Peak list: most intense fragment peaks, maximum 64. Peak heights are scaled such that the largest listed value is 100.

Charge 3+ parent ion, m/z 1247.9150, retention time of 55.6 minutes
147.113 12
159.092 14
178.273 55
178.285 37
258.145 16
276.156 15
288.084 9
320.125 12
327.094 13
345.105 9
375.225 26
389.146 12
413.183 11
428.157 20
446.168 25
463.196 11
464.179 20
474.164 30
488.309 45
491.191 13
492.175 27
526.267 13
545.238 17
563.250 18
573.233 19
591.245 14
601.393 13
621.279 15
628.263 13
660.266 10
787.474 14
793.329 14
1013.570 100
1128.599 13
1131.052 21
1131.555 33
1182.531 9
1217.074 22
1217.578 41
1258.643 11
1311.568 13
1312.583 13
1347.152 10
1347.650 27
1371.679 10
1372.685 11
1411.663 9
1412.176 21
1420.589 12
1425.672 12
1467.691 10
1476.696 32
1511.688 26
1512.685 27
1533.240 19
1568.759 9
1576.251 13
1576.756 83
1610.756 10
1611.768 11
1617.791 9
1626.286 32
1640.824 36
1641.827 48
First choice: N(+0.98)GDGFVSLEEFLGDYRWDPTANEDPEWILVEK, 0.85; or NGDGFVSLEEFLGDYRWDPTAN(+0.98)EDPEWILVEK, 0.05
Mods: deamidation on N1 | Share of listed intensity explained: 60% | Bonds covered: 18 of 31 | Taxon: Homo sapiens
Matched peaks for the first candidate: y1 (147.113) | W immonium (159.092) | y2-H2O (258.145) | y2 (276.156) | b3 (288.084) | int. DGF (320.125) | b4-H2O (327.094) | b4 (345.105) | y3 (375.225) | int. PEW (413.183) | a5 (464.179) | b5-H2O (474.164) | y4 (488.309) | b5 (492.175) | int. PEWI (526.267) | a6 (563.250) | b6-H2O (573.233) | b6 (591.245) | y5 (601.393) | int. DYRW (621.279) | int. PTANED (628.263) | b7-H2O (660.266) | y6 (787.474) | y8 (1013.570) | y9 (1128.599) | y18++ (1131.052) | y18++ isotope (1131.555) | y20++ (1217.074) | y20++ isotope (1217.578) | y22++ (1347.152) | y22++ isotope (1347.650) | y11 (1371.679) | y11 isotope (1372.685) | y23++ (1411.663) | y23++ isotope (1412.176) | y24-NH3++ (1467.691) | y26++ (1576.251) | y14 (1640.824) | y14 isotope (1641.827)

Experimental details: The study covers Homo sapiens and Mus musculus. The digesting enzyme was trypsin. Instrument: Orbitrap Fusion Lumos (fragmentation by HCD).